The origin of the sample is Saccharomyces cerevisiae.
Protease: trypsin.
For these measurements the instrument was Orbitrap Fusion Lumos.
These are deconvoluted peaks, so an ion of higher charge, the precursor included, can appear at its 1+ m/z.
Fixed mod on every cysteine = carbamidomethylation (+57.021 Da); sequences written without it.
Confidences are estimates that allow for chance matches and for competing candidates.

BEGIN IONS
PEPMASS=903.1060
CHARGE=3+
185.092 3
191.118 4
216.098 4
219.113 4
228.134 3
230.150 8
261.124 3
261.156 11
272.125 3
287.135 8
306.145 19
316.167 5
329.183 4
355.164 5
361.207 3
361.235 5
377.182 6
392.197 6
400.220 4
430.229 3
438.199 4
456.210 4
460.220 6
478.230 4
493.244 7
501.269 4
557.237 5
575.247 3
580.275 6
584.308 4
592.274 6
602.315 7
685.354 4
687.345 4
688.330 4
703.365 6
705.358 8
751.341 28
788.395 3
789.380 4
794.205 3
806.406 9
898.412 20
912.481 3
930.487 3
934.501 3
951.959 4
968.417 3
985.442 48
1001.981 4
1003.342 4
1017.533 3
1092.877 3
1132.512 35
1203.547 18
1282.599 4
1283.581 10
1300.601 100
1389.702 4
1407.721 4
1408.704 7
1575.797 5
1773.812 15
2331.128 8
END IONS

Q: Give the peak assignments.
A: 185.092: internal PS; 191.118: internal AF-28; 216.098: internal TN; 219.113: internal AF; 228.134: internal NI; 230.150: internal TK; 261.156: y2; 272.125: internal PSS; 287.135: internal ATN; 306.145: b3; 316.167: internal PAF; 329.183: internal TNI; 377.182: b4; 392.197: y3; 400.220: internal ATNI; 430.229: internal TNIT; 460.220: b5-18; 478.230: b5; 493.244: y4; 575.247: b6-17; 580.275: y5; 592.274: b6; 687.345: b7-18; 688.330: b7-17; 705.358: b7; 751.341: y7; 789.380: b8-17; 806.406: b8; 898.412: y8; 934.501: b9; 968.417: y9-17; 985.442: y9; 1001.981: y19^2+; 1132.512: y10; 1203.547: y11; 1282.599: y12-18; 1283.581: y12-17; 1300.601: y12; 1389.702: b14-18; 1407.721: b14; 1575.797: b16; 1773.812: y17; 2331.128: y22

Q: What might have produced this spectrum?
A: SAFATNITKPSSTTPAFSFGNSTMNK
Confidence in the match: very high

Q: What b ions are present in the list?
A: b3, b4, b5, b6, b7, b8, b9, b14 and b16.